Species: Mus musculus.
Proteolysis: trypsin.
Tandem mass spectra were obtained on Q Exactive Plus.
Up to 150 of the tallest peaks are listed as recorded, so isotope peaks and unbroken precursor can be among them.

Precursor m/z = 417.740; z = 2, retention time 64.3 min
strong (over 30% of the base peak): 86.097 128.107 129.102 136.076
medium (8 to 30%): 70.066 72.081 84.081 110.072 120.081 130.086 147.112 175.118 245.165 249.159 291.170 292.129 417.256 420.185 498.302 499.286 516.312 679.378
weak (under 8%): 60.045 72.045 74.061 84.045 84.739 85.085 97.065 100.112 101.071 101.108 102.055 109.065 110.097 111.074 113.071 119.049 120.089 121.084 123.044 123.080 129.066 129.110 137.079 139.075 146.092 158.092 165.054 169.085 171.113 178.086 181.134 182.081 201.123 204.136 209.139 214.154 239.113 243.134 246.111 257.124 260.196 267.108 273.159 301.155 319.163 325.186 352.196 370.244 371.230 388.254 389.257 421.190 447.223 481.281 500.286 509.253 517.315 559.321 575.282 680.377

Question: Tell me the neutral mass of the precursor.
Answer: M = (m/z − 1.00728) × 2 = 833.465 Da.

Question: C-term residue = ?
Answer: K = lysine.

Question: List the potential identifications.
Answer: (+42.01)-LYGAQIK (prob. 0.90)

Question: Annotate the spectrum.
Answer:
m/z 84.045: Q-NH3 immonium
m/z 84.081: K-NH3 immonium
m/z 85.085: K-NH3 immonium 13C
m/z 86.097: L/I immonium
m/z 101.071: Q immonium
m/z 101.108: K immonium
m/z 128.107: a1
m/z 129.066: internal GA
m/z 129.102: y1-H2O
m/z 129.110: a1 13C
m/z 130.086: y1-NH3
m/z 136.076: Y immonium
m/z 137.079: Y immonium 13C
m/z 147.112: y1
m/z 257.124: internal GAQ
m/z 260.196: y2
m/z 291.170: a2
m/z 292.129: internal YGA
m/z 301.155: b2-H2O
m/z 319.163: b2
m/z 370.244: y3-H2O
m/z 371.230: y3-NH3
m/z 388.254: y3
m/z 389.257: y3 13C
m/z 420.185: internal YGAQ
m/z 421.190: internal YGAQ 13C
m/z 447.223: b4
m/z 499.286: y5-NH3
m/z 500.286: y5-NH3 13C
m/z 516.312: y5
m/z 517.315: y5 13C
m/z 575.282: b5
m/z 679.378: y6
m/z 680.377: y6 13C

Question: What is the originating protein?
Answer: CBY1-interacting BAR domain-containing protein 2 (Cibar2, Q3V2J0), residues 99 to 105.

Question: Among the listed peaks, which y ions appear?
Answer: y1, y2, y3, y5 and y6.

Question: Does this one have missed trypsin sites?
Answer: None present.

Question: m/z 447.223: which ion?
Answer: The annotation at m/z 447.223 is b4, which stands for the first 4 residues (LYGA), charge 1+.